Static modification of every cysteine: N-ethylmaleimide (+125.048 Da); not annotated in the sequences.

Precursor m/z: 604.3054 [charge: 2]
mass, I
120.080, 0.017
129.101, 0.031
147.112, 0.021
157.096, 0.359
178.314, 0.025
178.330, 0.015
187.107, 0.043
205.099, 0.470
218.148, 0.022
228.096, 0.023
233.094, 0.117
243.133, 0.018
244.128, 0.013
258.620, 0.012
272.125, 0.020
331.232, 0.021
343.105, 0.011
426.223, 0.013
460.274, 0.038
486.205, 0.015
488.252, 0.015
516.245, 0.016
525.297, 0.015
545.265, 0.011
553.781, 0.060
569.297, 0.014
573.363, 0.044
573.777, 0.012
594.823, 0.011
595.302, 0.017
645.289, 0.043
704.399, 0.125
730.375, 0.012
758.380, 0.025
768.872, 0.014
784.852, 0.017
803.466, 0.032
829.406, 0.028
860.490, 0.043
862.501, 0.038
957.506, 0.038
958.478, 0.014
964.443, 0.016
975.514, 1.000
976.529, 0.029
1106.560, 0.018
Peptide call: TMDGVMLELAK - 50%; alternatively TMDGVMIELAK - 50%
The I/L forms fit the peaks equally well.
Matched peaks for the leading candidate:
  975.514 y9
  205.099 a2
  157.096 internal GV
  704.399 y6
  233.094 b2
  553.781 y10(2+)
  573.363 y5
  860.490 y8
  957.506 y9-18
  460.274 y4
  803.466 y7
  129.101 y1-18
  218.148 y2
  331.232 y3
  147.112 y1
  272.125 internal DGV
  243.133 internal LE
  1106.560 y10
  595.302 prec-18(2+)
  486.205 b5-18
  958.478 y9-17
  545.265 y10-17(2+)

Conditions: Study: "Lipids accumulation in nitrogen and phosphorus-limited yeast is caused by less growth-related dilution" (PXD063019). The study covers Yarrowia lipolytica and Rhodotorula toruloides. The sample: strain: IFO0880; material: cells; method: label-free data-dependent acquisition, Orbitrap Fusion Lumos. The protease here was trypsin. How were the ions fragmented? By HCD.